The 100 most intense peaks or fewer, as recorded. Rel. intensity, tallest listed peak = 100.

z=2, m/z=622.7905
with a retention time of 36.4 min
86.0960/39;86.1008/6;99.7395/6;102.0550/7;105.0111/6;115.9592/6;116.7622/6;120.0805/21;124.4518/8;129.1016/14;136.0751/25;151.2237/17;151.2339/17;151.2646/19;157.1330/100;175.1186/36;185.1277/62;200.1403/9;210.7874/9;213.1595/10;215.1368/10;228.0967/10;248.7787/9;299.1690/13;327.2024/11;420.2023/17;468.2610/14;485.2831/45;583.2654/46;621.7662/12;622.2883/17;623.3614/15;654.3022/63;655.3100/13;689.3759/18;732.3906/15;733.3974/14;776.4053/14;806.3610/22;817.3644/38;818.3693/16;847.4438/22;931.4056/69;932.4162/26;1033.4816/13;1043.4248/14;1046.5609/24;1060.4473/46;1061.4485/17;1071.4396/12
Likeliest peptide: ALENYAYNMR, firm
Precursor mass error: +0.7 ppm
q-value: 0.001
Neutral mass: 1243.566 Da
Order taken from the database: A1-L2, N8-M9
Peaks accounted for:
immonium L/I: 86.0960
immonium E: 102.0550
immonium Y: 136.0751
a(2): 157.1330
y(1): 175.1186
b(2): 185.1277
y(3): 420.2023
y(4): 583.2654
y(5): 654.3022
y(5) M+1: 655.3100
y(6): 817.3644
y(6) M+1: 818.3693
y(7): 931.4056
y(7) M+1: 932.4162
y(8)-NH3: 1043.4248
y(8): 1060.4473
y(8) M+1: 1061.4485

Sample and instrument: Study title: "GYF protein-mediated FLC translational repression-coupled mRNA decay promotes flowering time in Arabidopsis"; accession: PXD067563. The biological material was derived from Arabidopsis thaliana. Sample conditions: material: seedlings; time: 1 week old; genotype: gyf-1 complemented with pGYF1-GYF1-GFP; treatment: GFP-Trap pull-down; extract: GFP-Trap immunoprecipitate, on-bead digest. The protease here was trypsin. The measurements used Orbitrap Eclipse as the mass spectrometer and HCD for fragmentation.